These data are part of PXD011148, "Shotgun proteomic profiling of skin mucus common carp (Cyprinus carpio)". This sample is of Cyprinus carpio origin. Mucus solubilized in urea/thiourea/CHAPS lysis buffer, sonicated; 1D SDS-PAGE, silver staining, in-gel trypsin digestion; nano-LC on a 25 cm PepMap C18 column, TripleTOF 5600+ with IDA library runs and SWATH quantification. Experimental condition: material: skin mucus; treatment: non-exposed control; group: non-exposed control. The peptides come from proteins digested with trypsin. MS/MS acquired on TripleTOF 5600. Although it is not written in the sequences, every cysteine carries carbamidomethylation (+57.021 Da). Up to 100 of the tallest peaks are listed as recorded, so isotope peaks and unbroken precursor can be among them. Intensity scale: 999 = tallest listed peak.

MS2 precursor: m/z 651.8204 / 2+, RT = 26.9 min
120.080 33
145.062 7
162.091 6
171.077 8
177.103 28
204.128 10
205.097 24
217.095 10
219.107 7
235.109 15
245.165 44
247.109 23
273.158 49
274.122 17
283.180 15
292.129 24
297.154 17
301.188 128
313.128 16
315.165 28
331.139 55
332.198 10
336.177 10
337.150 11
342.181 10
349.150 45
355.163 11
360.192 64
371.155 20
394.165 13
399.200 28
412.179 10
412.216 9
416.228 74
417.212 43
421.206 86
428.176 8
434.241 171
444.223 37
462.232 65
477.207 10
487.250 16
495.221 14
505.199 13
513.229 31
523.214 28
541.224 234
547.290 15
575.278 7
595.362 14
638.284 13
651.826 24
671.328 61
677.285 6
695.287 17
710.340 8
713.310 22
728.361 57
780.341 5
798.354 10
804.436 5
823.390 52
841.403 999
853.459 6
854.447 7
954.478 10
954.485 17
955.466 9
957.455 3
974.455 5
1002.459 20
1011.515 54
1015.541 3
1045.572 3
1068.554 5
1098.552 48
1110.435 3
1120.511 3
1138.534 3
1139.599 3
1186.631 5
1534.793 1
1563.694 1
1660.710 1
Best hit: AYNITYDSLDK, very low, 35%; or none of these, moderate, 65%
Peak identities: 841.403 [y7], 421.206 [y7²⁺], 954.485 [y8], 235.109 [b2], 349.150 [b3], 462.232 [b4], 823.390 [y7-H2O], 217.095 [b2-H2O], 331.139 [b3-H2O], 444.223 [b4-H2O], 1138.534 [b10-H2O], 434.241 [a4]